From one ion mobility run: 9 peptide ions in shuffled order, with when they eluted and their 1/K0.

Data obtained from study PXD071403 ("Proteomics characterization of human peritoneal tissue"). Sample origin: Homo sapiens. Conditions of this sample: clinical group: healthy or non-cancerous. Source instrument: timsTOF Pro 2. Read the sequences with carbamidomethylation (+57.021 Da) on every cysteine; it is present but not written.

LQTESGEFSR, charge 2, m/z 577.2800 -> 1/K0 0.863, RT 9.7 min
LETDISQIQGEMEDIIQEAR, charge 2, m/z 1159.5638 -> 1/K0 1.238, RT 40.4 min
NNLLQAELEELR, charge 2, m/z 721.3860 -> 1/K0 0.940, RT 33.0 min
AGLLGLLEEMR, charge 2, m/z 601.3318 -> 1/K0 0.896, RT 38.0 min
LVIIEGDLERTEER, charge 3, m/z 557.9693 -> 1/K0 0.801, RT 20.2 min
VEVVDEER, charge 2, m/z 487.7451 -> 1/K0 0.808, RT 8.1 min
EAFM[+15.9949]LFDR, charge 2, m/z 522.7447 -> 1/K0 0.792, RT 26.1 min
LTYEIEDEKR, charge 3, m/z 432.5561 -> 1/K0 0.721, RT 11.1 min
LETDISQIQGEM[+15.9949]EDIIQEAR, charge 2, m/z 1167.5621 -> 1/K0 1.190, RT 30.4 min